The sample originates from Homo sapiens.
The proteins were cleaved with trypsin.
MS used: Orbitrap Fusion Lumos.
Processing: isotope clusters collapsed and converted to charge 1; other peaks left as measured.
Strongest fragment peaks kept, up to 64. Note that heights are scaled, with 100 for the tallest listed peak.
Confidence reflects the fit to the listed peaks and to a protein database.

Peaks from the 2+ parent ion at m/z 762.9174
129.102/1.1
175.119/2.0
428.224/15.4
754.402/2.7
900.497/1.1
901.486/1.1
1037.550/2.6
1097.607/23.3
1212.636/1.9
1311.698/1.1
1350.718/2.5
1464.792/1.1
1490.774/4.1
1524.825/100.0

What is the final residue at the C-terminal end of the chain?
Arginine, i.e. R.

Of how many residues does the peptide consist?
12 residues long.

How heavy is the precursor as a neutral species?
With 1.00728 as the proton mass, (m/z − 1.00728) × 2 = 1523.820 Da.

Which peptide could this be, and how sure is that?
(+57.02)-RVDPVYIHLAER
Confidence: strong, 85%

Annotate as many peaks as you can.
precursor = 1524.825, y9 = 1097.607, b3 = 428.224, precursor-NH3++ = 754.402, b8 = 1037.550, b11 = 1350.718, y1 = 175.119, y10 = 1212.636, b7 = 900.497, y7 = 901.486, y11 = 1311.698

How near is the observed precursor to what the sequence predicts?
The deviation from the calculated m/z of 762.9177 is -0.4 ppm.